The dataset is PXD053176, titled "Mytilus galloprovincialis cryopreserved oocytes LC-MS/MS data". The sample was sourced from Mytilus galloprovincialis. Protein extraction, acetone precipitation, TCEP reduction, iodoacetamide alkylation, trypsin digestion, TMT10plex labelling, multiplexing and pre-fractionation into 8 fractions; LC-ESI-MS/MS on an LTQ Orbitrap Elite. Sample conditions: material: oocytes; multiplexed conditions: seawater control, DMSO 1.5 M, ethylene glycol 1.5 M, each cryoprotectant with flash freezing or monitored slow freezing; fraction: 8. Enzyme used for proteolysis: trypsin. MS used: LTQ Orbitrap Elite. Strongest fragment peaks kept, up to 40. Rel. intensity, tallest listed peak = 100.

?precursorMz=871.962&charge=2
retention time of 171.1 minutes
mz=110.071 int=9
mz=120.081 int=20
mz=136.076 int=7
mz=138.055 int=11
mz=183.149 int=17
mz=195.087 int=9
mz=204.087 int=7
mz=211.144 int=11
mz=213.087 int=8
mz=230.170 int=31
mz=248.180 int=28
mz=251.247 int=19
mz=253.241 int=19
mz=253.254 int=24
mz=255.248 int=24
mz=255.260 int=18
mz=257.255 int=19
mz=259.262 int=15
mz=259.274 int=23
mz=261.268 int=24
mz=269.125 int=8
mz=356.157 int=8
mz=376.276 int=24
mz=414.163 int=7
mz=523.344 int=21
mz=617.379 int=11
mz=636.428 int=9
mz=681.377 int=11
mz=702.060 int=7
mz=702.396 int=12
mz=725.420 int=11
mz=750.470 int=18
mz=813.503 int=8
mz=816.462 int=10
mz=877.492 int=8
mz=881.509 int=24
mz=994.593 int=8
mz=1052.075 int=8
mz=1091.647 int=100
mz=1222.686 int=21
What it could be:
- FSNATMPIMNLFK[+229.1629] 99%
Modifications: a TMT 6/10/11-plex tag on K13 | Molecular formula: C77[13C]4H128N17[15N]O20S2 | Theoretical neutral mass: 1741.9098 Da | Cleavages seen: 8 of 12 | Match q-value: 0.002 | Protein match: very-long-chain enoyl-CoA reductase (MGAL_10B072450, A0A8B6GZ97) | Position in protein: 184-196 | Protein's organism: Mytilus galloprovincialis | Measured neutral mass: 1741.909 Da
Ion assignments:
* 376.276 = y1
* 523.344 = y2
* 636.428 = y3
* 750.470 = y4
* 881.509 = y5
* 994.593 = y6
* 1091.647 = y7
* 1222.686 = y8
* 120.081 = Imm-F
* 230.170 = tag ion